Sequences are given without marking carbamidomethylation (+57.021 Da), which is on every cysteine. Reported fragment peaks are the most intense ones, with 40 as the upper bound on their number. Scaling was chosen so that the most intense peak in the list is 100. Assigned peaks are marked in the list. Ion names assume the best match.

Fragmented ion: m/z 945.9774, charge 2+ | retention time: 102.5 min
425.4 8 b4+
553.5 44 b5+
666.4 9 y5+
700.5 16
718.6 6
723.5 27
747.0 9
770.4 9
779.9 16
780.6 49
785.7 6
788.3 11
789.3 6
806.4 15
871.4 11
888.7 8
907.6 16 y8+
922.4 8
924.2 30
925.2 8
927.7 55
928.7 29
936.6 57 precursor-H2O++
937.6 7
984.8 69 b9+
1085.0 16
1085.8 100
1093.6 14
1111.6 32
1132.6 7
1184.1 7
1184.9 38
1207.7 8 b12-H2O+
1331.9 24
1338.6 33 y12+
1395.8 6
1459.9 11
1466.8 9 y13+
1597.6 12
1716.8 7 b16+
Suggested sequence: SVHTQSGRMGPSEPKHR (confidence 0.80)
Observed mass: 1889.940 Da

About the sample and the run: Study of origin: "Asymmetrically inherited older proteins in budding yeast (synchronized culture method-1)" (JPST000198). This one is from Saccharomyces cerevisiae. Conditions of this sample: material: mother cells; treatment: alpha-factor synchronization; time: one cell cycle after G1 release; fraction: fraction 9. The protease used was trypsin. Instrument = LTQ Orbitrap. The fragment scans are low resolution (about ±0.5 m/z).